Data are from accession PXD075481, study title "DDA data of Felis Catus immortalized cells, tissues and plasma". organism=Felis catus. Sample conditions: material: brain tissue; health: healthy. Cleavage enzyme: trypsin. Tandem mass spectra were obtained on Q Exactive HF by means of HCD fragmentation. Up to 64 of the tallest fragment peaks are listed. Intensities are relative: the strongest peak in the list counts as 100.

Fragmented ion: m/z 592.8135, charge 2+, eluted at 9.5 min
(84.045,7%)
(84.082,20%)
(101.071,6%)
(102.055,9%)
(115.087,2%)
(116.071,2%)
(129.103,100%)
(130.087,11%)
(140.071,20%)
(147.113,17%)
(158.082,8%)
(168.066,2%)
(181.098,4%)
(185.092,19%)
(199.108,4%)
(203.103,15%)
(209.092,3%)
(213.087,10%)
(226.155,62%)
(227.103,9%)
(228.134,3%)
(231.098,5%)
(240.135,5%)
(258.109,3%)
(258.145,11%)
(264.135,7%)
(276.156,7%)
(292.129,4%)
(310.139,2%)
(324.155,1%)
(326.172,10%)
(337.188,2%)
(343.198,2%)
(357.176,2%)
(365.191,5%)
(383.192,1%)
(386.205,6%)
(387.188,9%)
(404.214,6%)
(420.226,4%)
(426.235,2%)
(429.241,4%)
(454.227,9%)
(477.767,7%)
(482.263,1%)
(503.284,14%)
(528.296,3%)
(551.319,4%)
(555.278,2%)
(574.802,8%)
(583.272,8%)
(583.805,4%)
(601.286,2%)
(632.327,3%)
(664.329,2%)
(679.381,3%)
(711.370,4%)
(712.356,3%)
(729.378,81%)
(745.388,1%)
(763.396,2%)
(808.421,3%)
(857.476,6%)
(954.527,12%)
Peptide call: ETPKPEVQEK (prob. 99%)
Error: +3.4 ppm
Matched intensity: 84%
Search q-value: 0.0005
Source protein: IF rod domain-containing protein (NEFH, A0ABI7ZCU4)
Species: Felis catus
Stretches of unproven order: none
Explained peaks: imm E-H2O = 84.045, imm K-NH3 = 84.082, imm Q = 101.071, a1+ = 102.055, y1-H2O+ = 129.103, y1-NH3+ = 130.087, y1+ = 147.113, internal-TP-H2O = 181.098, internal-TP = 199.108, a2+ = 203.103, internal-PE-H2O = 209.092, b2-H2O+ = 213.087, internal-PK = 226.155, internal-PE = 227.103, internal-VQ = 228.134, b2+ = 231.098, internal-QE = 258.109, y2-H2O+ = 258.145, y2+ = 276.156, b3-H2O+ = 310.139, internal-PEV = 326.172, internal-EVQ = 357.176, y6++ = 365.191, y3-H2O+ = 386.205, y3-NH3+ = 387.188, y3+ = 404.214, y7++ = 429.241, internal-PEVQ = 454.227, y8++ = 477.767, y4+ = 503.284, y9++ = 528.296, internal-PKPEV = 551.319, internal-PEVQE = 583.272, precursor-H2O++ = 583.805, y5+ = 632.327, b6-H2O+ = 664.329, internal-PKPEVQ = 679.381, y6-H2O+ = 711.370, y6-NH3+ = 712.356, y6+ = 729.378, b7-H2O+ = 763.396, y7+ = 857.476, y8+ = 954.527